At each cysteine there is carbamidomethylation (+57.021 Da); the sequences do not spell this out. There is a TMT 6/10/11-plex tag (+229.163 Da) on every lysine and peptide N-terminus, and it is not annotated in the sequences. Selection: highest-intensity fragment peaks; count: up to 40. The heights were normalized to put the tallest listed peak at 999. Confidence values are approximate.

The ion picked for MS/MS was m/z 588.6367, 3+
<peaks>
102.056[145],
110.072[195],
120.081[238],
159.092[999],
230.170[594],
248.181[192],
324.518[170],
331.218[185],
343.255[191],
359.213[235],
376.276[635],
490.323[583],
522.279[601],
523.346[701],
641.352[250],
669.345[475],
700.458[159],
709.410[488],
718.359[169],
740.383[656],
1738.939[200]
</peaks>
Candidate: EYFAWEGEFK, very strong
Theoretical neutral mass: 1762.8972 Da; Error: -5.1 ppm; Explained intensity: 77%; Protein: Elongation factor 1-gamma (eef1g, Q6PE25); Position in protein: 420-429; Organism: Danio rerio; Precursor neutral mass: 1762.888 Da; Order taken from the database: W5-E6, G7-E8
Interpreted peaks:
| m/z | ion |
|---|---|
| 102.056 | immonium E |
| 120.081 | immonium F |
| 159.092 | immonium W |
| 230.170 | tag ion |
| 331.218 | a1 |
| 359.213 | b1 |
| 376.276 | y1 |
| 522.279 | b2 |
| 523.346 | y2 |
| 641.352 | a3 |
| 669.345 | b3 |
| 709.410 | y4 |
| 740.383 | b4 |

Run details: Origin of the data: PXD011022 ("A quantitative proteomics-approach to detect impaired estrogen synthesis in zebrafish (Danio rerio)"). This sample is of Danio rerio origin. Tissue homogenized in urea/thiourea/CHAPS/TEAB; TCEP reduction, iodoacetamide alkylation, overnight trypsin digestion; TMT-6plex labelling and pooling; nanoLC gradient 5–95% acetonitrile, data-dependent acquisition on Q Exactive. Experimental condition: material: testis; time: 21 days exposure. Proteins were cut into peptides with trypsin. The mass spectrometer was Q Exactive.